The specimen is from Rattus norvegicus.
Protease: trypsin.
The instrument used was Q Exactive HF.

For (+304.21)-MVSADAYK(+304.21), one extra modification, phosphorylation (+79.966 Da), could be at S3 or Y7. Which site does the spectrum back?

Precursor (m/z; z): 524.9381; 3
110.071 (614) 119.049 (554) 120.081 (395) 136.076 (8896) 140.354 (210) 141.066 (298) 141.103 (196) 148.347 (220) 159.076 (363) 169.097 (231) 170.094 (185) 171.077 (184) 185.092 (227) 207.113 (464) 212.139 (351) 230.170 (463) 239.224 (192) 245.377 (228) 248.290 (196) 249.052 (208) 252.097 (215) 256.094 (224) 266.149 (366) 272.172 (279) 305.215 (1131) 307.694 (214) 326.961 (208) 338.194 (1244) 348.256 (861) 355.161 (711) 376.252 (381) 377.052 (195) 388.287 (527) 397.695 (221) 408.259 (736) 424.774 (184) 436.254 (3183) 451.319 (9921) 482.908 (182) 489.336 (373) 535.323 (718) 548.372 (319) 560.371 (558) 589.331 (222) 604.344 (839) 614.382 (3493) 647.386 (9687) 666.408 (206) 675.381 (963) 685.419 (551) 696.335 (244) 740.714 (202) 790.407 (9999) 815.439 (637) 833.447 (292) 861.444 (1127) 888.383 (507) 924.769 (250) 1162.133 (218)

Checked against y(2) at 614.382, y(3) at 685.419 and b(5) at 888.383: S3 fits, no fit for Y7. Modified at S3: (+304.21)-MVS(+79.97)ADAYK(+304.21).

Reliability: confident, 99%
Explained peaks: 451.319 y(1), 614.382 y(2), 307.694 y(2)^2, 685.419 y(3), 436.254 b(1), 535.323 b(2), 888.383 b(5), 604.344 b(3)-H3PO4, 675.381 b(4)-H3PO4, 790.407 b(5)-H3PO4, 861.444 b(6)-H3PO4, 408.259 a(1), 136.076 immonium Y, 305.215 cleaved tag